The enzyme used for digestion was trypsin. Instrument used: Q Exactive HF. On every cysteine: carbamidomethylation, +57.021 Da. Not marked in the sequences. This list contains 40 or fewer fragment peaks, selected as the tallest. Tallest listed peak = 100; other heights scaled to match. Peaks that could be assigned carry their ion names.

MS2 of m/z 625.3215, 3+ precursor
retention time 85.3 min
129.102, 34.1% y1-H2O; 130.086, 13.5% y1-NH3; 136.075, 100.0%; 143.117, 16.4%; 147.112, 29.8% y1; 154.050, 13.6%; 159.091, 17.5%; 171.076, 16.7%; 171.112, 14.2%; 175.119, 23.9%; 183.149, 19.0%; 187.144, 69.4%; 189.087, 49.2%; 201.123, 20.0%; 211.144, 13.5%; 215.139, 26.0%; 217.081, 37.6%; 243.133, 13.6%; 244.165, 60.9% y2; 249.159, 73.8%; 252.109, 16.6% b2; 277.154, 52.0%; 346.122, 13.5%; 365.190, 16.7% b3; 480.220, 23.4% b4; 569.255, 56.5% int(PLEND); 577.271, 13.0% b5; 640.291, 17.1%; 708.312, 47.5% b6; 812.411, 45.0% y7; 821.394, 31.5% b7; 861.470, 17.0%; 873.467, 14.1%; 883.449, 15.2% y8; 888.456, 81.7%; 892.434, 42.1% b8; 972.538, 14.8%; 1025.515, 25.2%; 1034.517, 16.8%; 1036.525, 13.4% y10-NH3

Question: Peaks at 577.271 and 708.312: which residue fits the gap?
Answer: A gap of 131.041 fits methionine (M), residue mass 131.040.

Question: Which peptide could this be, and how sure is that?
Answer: NHIDPMLAVAPLENDPK
Confidence in the match: very high

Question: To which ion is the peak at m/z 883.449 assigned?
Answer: The ion observed at m/z 883.449 is y8. It represents the last 8 residues (APLENDPK), charge 1+.